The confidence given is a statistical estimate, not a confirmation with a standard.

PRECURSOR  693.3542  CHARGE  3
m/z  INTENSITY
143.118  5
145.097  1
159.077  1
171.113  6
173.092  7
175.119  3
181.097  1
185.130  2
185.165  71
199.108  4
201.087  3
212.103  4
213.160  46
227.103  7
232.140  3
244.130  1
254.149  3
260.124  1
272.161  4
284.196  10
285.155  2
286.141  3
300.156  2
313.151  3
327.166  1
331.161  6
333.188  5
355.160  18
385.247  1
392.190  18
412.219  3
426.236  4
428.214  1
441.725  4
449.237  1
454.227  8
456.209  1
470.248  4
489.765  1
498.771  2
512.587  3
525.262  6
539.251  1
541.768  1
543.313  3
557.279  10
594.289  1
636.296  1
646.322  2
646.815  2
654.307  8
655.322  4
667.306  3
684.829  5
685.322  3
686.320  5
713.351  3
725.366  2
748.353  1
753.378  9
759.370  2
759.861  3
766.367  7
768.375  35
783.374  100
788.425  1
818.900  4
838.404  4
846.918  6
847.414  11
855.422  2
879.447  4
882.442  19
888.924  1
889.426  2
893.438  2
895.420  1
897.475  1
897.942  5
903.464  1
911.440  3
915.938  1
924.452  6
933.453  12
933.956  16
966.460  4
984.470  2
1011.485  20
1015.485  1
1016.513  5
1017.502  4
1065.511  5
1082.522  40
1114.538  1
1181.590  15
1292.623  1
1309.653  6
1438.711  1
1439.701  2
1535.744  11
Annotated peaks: y1 at 175.119, y2 at 232.140, y3 at 333.188, y4 at 470.248, y5 at 557.279, y6 at 686.320, y7 at 783.374, y7²⁺ at 392.190, y8 at 882.442, y8²⁺ at 441.725, y9 at 1011.485, y10 at 1082.522, y10²⁺ at 541.768, y11 at 1181.590, y12 at 1309.653, y12²⁺ at 655.322, y14 at 1535.744, y14²⁺ at 768.375, y15²⁺ at 818.900, y16²⁺ at 847.414, y17²⁺ at 897.942, y18²⁺ at 933.453, b2 at 213.160, b3 at 284.196, b4 at 385.247, b6 at 543.313, b9 at 897.475, y12-NH3 at 1292.623, y12-H2O²⁺ at 646.322, y12-NH3²⁺ at 646.815, y14-H2O²⁺ at 759.370, y14-NH3²⁺ at 759.861, y16-H2O²⁺ at 838.404, y17-H2O²⁺ at 888.924, y17-NH3²⁺ at 889.426, y18-H2O²⁺ at 924.452, a2 at 185.165, int VA-CO at 143.118, int AT-CO at 145.097, int TG at 159.077, int VA at 171.113, int AT at 173.092, int TP-H2O at 181.097, int TP at 199.108, int AE at 201.087, int PE at 227.103, int VAT-H2O at 254.149, int TGT at 260.124, int VAT at 272.161, int VAE at 300.156, int ATGT at 331.161, int PEQ at 355.160, int EQVA at 428.214, int PEQV at 454.227, int TPEQ at 456.209, int PEQVAE at 654.307, y18²⁺ isotope at 933.956
Candidate: IVATGTPEQVAEVPESHTGR
Estimated probability: 99%
Also possible: none found
Chemical formula: C88H144N26O32
Monoisotopic mass: 2077.0440 Da
Mass error: -1.6 ppm
From protein: UvrABC system protein A (uvrA, P29927)
Protein positions: 77-96
Organism: Paracoccus denitrificans

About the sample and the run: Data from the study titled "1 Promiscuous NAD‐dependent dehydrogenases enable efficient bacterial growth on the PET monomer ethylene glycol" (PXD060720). Organism(s): Paracoccus denitrificans SD1. Sample conditions: material: cells. Proteins were digested with trypsin. Acquisition: HCD on Orbitrap Exploris 480.